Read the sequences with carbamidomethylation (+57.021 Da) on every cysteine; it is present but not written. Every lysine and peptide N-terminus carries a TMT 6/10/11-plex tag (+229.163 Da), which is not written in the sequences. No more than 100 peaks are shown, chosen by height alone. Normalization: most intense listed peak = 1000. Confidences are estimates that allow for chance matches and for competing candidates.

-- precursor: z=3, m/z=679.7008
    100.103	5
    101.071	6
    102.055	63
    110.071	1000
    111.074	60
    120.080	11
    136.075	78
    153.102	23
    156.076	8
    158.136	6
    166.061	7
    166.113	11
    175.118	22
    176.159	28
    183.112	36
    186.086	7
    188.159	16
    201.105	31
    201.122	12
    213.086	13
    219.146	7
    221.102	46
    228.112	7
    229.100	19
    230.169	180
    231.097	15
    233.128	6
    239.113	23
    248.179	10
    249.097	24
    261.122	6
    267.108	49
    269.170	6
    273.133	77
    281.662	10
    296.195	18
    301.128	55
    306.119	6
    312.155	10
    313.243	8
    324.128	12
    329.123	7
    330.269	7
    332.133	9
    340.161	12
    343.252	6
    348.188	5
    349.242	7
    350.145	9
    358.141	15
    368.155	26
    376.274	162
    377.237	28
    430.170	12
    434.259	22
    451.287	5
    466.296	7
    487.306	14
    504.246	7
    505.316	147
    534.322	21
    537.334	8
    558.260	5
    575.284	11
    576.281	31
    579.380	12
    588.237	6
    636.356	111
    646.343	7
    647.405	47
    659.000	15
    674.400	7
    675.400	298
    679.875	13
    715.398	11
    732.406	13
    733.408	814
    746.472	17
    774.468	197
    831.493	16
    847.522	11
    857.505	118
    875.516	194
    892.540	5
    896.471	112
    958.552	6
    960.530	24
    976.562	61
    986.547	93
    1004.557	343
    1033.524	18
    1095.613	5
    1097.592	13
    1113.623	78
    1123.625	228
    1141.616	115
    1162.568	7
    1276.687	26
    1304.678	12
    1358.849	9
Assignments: 376.27 [y1 +K] | 505.32 [y2 +E] | 636.36 [y3 +M] | 733.41 [y4 +P] | 896.47 [y5 +Y] | 1033.52 [y6 +H] | 1162.57 [y7 +E] | 377.24 [b1 +F] | 434.26 [b2 +G] | 675.40 [b4 +QI] | 774.47 [b5 +V] | 875.52 [b6 +T] | 1004.56 [b7 +E] | 1141.62 [b8 +H] | 1304.68 [b9 +Y] | 487.31 [y2-H2O] | 715.40 [y4-H2O] | 857.51 [b6-H2O] | 986.55 [b7-H2O] | 349.24 [a1] | 534.32 [a3] | 647.41 [a4] | 746.47 [a5] | 847.52 [a6] | 976.56 [a7] | 1113.62 [a8] | 1276.69 [a9] | 183.11 [int. VT-H2O] | 186.09 [int. GQ] | 201.11 [int. PM-CO] | 201.12 [int. VT] | 213.09 [int. TE-H2O] | 229.10 [int. PM] | 231.10 [int. TE] | 233.13 [int. YP-CO] | 239.11 [int. EH-CO] | 249.10 [int. EH-H2O] | 261.12 [int. YP] | 267.11 [int. EH] | 273.13 [int. HY-CO] | 301.13 [int. HY] | 350.15 [int. TEH-H2O] | 358.14 [int. PME] | 368.16 [int. TEH] | 430.17 [int. EHY] | 101.07 [immonium Q] | 102.06 [immonium E] | 110.07 [immonium H] | 120.08 [immonium F] | 136.08 [immonium Y] | 230.17 [intact tag] | 111.07 [immonium H iso1]
Sequence: FGQIVTEHYPMEK
Chance of being right: 99%
Modified residues: only the fixed ones
Precursor mass error: -0.1 ppm
Explained intensity: 87%
Backbone bonds with an ion: 11 of 12
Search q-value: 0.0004
Organism: Nematostella vectensis

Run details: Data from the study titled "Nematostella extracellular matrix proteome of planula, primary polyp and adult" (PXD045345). Species of origin: Nematostella vectensis. The sample: material: decellularized mesoglea (extracellular matrix). The protein sample was treated with trypsin for digestion. The mass spectrometer was Q Exactive.